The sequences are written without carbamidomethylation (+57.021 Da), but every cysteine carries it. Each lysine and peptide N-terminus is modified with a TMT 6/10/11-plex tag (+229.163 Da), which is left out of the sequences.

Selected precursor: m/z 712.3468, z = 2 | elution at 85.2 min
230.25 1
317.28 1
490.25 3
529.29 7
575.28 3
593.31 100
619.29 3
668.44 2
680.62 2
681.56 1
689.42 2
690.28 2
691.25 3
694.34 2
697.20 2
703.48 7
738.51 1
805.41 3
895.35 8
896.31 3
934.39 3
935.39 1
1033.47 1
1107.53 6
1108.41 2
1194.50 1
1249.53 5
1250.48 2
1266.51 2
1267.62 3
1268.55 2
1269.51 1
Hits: {"SPDFEEVTDR": 0.99}
PTMs: only the fixed ones | From protein: Interferon regulatory factor 8 (IRF8, Q02556) | Position in protein: 89-98 | Precursor neutral mass: 1422.679 Da | Order not fixed by the main ion series: P2-D3, F4-E5, T8-D9
Marked peaks:
230.25 1 unassigned
317.28 1 unassigned
490.25 3 y(4)
529.29 7 b(3)
575.28 3 unassigned
593.31 100 unassigned
619.29 3 y(5)
668.44 2 unassigned
680.62 2 unassigned
681.56 1 unassigned
689.42 2 unassigned
690.28 2 unassigned
691.25 3 unassigned
694.34 2 unassigned
697.20 2 unassigned
703.48 7 precursor-H2O++
738.51 1 unassigned
805.41 3 b(5)
895.35 8 y(7)
896.31 3 y(7) iso1
934.39 3 b(6)
935.39 1 b(6) iso1
1033.47 1 b(7)
1107.53 6 y(9)
1108.41 2 y(9) iso1
1194.50 1 unassigned
1249.53 5 b(9)
1250.48 2 b(9) iso1
1266.51 2 unassigned
1267.62 3 unassigned
1268.55 2 unassigned
1269.51 1 unassigned

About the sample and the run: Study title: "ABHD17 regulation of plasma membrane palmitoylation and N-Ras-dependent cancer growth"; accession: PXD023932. Sample from Homo sapiens. Sample details: strain: OCI-AML3; material: cells. The digest was prepared with trypsin. Fragmentation was done with CID. Expect fragment mass errors of up to 0.5 m/z.